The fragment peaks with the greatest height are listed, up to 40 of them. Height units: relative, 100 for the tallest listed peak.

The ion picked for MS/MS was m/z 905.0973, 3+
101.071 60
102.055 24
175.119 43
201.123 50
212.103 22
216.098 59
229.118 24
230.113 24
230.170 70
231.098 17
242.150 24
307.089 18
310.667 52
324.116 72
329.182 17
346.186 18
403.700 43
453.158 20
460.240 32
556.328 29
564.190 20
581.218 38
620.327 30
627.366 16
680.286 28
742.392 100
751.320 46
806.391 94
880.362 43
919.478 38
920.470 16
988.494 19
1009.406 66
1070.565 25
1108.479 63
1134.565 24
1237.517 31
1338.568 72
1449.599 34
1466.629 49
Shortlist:
- (tmt)-KM(ox)DADLSQLQTEVEEAVQEC(mmts)R (probable)
- K(tmt)M(ox)DADLSQLQTEVEEAVQEC(mmts)R (unlikely)
Same sequence; the site is what is uncertain.
Mass error: +3.4 ppm; Bonds covered: 17 of 20; From protein: Myosin-7 (MYH7, G1TW48); Protein positions: 1729-1749; Neutral mass: 2712.270 Da
Explained peaks, assuming the first: b5-CH4SO 742.392, b5 806.391, y11 1338.568, y2 324.116, whole tag 230.170, y8 1009.406, y9 1108.479, Imm-Q 101.071, int SQ 216.098, b3++ 310.667, int LS 201.123, y12 1466.629, y6 751.320, y7 880.362, b5++ 403.700, y1 175.119, y4 581.218, b6 919.478, y12-NH3 1449.599, b6++ 460.240, y10 1237.517, b3 620.327, b3-CH4SO 556.328, y5 680.286, b8-CH4SO 1070.565, int DL 229.118, b8 1134.565, Imm-E 102.055, int QT 230.113, int QL 242.150, int QT-H2O 212.103, y3 453.158, y4-NH3 564.190, b7-H2O 988.494, y2-NH3 307.089, b4++ 346.186, int TE 231.098, int LSQ 329.182, b4-CH4SO 627.366

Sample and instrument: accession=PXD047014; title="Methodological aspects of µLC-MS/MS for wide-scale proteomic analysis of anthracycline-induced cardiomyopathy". The sample material stems from Oryctolagus cuniculus. Sample conditions: strain: New Zealand White; material: left ventricular myocardium; tmt channels: daunorubicin-treated and saline control, 3 animals each. The proteins had been digested by trypsin. Instrument: Q Exactive; fragmentation: HCD.